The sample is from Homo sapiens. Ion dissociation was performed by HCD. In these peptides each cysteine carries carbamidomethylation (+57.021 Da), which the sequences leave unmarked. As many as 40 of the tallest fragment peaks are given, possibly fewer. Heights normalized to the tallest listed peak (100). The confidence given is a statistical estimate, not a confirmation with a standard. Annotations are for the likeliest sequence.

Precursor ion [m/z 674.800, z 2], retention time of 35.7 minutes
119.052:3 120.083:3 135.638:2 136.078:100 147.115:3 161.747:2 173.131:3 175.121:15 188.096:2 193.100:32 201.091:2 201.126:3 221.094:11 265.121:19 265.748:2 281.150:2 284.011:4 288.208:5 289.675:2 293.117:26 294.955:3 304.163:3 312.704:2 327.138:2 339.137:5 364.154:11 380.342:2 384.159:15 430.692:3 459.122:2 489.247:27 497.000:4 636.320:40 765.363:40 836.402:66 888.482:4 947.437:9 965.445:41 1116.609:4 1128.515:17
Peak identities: 120.083: F immonium | 136.078: Y immonium | 175.121: y1 | 193.100: a2 | 201.091: int EA | 221.094: b2 | 265.121: int YE-CO | 293.117: int YE | 304.163: y2 | 327.138: int YY | 364.154: int YEA | 384.159: b3 | 489.247: y4 | 636.320: y5 | 765.363: y6 | 836.402: y7 | 947.437: y8-H2O | 965.445: y8 | 1128.515: y9
Top hit: GYYEAEFGQER
Confidence in the match: confident, 99%
Modified residues: none; Molecular formula: C60H81N15O21; Monoisotopic mass: 1347.5731 Da; Intensity explained: 89%; Bonds covered: 8 of 10